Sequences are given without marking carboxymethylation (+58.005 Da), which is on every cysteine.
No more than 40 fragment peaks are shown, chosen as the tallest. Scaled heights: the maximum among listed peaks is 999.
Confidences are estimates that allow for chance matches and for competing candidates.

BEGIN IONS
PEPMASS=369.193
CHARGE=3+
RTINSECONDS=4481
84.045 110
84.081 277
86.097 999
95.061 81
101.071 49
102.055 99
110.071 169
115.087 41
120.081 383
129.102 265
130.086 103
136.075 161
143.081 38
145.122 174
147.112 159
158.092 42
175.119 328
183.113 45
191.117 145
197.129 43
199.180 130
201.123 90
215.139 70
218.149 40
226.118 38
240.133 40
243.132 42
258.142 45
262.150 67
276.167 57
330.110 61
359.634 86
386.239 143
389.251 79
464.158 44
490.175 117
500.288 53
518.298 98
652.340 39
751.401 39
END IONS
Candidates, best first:
1. KDQPDFISR | probable, 90%
Mods: none | Explained intensity: 45% | Backbone bonds with an ion: 2 of 8 | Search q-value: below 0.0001 | Measured neutral mass: 1104.557 Da
Fragment assignments: Imm-Q-NH3 at 84.045, Imm-K-NH3 at 84.081, Imm-L/I at 86.097, Imm-Q at 101.071, Imm-F at 120.081, y1-NH3 at 158.092, y1 at 175.119, b2-H2O at 226.118, y2 at 262.150

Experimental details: The study covers Callithrix jacchus and Mus musculus. Experimental condition: health: normal; time: adult; extract: postsynaptic density fraction. The proteins underwent trypsin digestion. Spectra from Q Exactive HF-X, fragmentation method HCD.